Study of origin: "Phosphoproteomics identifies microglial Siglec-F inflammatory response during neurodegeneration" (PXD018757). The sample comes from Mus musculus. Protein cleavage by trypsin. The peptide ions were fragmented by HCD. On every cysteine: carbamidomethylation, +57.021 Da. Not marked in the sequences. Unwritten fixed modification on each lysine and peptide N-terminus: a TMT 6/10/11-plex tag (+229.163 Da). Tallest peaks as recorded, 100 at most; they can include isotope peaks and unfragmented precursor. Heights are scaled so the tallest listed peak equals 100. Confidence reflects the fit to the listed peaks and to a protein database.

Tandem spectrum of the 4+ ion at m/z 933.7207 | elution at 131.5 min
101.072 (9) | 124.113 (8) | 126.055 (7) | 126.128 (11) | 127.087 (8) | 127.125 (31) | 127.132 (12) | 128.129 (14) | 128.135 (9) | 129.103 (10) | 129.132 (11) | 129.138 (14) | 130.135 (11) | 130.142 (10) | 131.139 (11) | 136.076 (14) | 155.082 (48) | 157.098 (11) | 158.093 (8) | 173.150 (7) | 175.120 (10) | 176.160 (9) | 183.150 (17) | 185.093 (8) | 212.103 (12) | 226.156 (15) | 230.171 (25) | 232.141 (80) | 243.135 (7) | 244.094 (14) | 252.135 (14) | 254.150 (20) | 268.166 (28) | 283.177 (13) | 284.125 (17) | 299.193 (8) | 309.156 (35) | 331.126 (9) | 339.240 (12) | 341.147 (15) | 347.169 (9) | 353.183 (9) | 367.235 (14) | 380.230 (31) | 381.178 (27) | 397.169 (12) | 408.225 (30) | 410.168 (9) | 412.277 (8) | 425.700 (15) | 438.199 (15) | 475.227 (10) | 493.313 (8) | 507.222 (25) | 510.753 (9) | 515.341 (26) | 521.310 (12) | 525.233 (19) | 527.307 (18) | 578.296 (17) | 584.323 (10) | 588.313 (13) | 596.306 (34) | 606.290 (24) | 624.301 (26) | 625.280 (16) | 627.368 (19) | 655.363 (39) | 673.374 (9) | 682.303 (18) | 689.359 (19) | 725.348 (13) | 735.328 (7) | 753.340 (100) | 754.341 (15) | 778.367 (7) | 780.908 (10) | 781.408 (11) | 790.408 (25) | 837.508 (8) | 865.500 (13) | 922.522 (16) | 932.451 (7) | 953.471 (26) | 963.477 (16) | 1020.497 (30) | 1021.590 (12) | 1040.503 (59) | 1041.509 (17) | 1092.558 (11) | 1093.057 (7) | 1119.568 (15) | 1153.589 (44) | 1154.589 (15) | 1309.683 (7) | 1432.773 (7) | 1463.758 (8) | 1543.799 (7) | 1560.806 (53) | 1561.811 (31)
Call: S[+79.9663]LDGAPIGVVDQSPPGEGSVPGPGVISYTTIQDGR [very high]
Modified residues: phosphorylation on S1
Formula: C156[13C]4H257N41[15N]O58P
Intensity explained: 77%
Cleavages seen: 21 of 34
Species: Mus musculus
Measured neutral mass: 3730.854 Da
Labelled peaks:
* 175.120 = y1+ +R
* 232.141 = y2+ +G
* 347.169 = y3+ +D
* 475.227 = y4+ +Q
* 588.313 = y5+ +I
* 689.359 = y6+ +T
* 790.408 = y7+ +T
* 953.471 = y8+ +Y
* 1040.503 = y9+ +S
* 1153.589 = y10+ +I
* 1309.683 = y12+ +GV
* 1463.758 = y14+ +GP
* 1560.806 = y15+ +P
* 780.908 = y15++
* 1092.558 = y22++
* 397.169 = b1+ +S[+79.9663]
* 625.280 = b3+ +LD
* 682.303 = b4+ +G
* 753.340 = b5+ +A
* 963.477 = b7+ +PI
* 1020.497 = b8+ +G
* 1119.568 = b9+ +V
* 158.093 = y1-NH3+
* 412.277 = b2-H3PO4+
* 527.307 = b3-H3PO4+
* 584.323 = b4-H3PO4+
* 655.363 = b5-H3PO4+
* 735.328 = b5-H2O+
* 865.500 = b7-H3PO4+
* 922.522 = b8-H3PO4+
* 1021.590 = b9-H3PO4+
* 725.348 = a5+
* 127.087 = internal PG-CO
* 129.103 = internal GV-CO
* 155.082 = internal PG
* 157.098 = internal GV
* 185.093 = internal SP
* 212.103 = internal GPG
* 244.094 = internal DQ
* 252.135 = internal PPG
* 254.150 = internal VPG
* 268.166 = internal PIG
* 284.125 = internal PGE
* 309.156 = internal PGPG
* 331.126 = internal DQS
* 341.147 = internal DGAP
* 367.235 = internal PIGV
* 381.178 = internal PPGE
* 408.225 = internal PGPGV
* 438.199 = internal PPGEG
* 521.310 = internal PGPGVI
* 525.233 = internal PPGEGS
* 101.072 = imm(Q)
* 136.076 = imm(Y)
* 230.171 = intact tag
* 126.128 = reporter ion
* 127.125 = reporter ion
* 127.132 = reporter ion
* 128.129 = reporter ion
* 128.135 = reporter ion
* 129.132 = reporter ion
* 129.138 = reporter ion
* 130.135 = reporter ion
* 130.142 = reporter ion
* 131.139 = reporter ion
* 754.341 = b5+ isotope
* 781.408 = y15++ isotope
* 1041.509 = y9+ isotope
* 1093.057 = y22++ isotope
* 1154.589 = y10+ isotope
* 1561.811 = y15+ isotope